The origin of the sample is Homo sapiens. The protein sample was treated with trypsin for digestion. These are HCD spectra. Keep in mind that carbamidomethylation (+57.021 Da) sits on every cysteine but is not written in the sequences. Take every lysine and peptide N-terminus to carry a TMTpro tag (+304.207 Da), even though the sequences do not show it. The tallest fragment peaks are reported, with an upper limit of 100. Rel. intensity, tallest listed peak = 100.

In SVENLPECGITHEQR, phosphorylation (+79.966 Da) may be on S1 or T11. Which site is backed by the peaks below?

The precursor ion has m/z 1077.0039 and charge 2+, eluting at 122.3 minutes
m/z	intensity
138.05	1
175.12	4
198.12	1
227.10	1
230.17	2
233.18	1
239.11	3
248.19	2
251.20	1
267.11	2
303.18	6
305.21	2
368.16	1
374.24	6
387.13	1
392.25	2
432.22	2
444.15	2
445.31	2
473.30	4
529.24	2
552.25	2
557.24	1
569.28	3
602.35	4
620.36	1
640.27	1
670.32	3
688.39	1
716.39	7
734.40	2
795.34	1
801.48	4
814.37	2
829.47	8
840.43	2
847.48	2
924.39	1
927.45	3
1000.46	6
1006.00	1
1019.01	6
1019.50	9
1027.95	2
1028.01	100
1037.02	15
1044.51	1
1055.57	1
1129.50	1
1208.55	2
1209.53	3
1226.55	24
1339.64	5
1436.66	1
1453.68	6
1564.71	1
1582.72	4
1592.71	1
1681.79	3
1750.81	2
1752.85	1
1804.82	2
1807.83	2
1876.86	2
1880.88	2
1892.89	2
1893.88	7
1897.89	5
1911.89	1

S1 fits y8 at 1000.46, y10 at 1226.55 and y12 at 1453.68; the alternative, T11, fails to. The modification is on S1: S[Phospho]VENLPECGITHEQR.

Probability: 99%
Peak identities:
| m/z | ion |
|---|---|
| 175.12 | y1 +R |
| 303.18 | y2 +Q |
| 432.22 | y3 +E |
| 569.28 | y4 +H |
| 670.32 | y5 +T |
| 840.43 | y7 +GI |
| 1000.46 | y8 +C |
| 1129.50 | y9 +E |
| 1226.55 | y10 +P |
| 1339.64 | y11 +L |
| 1453.68 | y12 +N |
| 1582.72 | y13 +E |
| 1681.79 | y14 +V |
| 814.37 | b4 |
| 927.45 | b5 +L |
| 552.25 | y4-NH3 |
| 1208.55 | y10-H2O |
| 1209.53 | y10-NH3 |
| 1436.66 | y12-NH3 |
| 1564.71 | y13-H2O |
| 473.30 | b2-H3PO4 |
| 602.35 | b3-H3PO4 |
| 716.39 | b4-H3PO4 |
| 829.47 | b5-H3PO4 |
| 1055.57 | b7-H3PO4 |
| 1752.85 | b13-H3PO4 |
| 1028.01 | parent-H3PO4++ |
| 227.10 | int. PE |
| 239.11 | int. TH |
| 267.11 | int. HE |
| 368.16 | int. THE |
| 387.13 | int. PEC |
| 444.15 | int. PECG |
| 557.24 | int. PECGI |
| 305.21 | tag ion |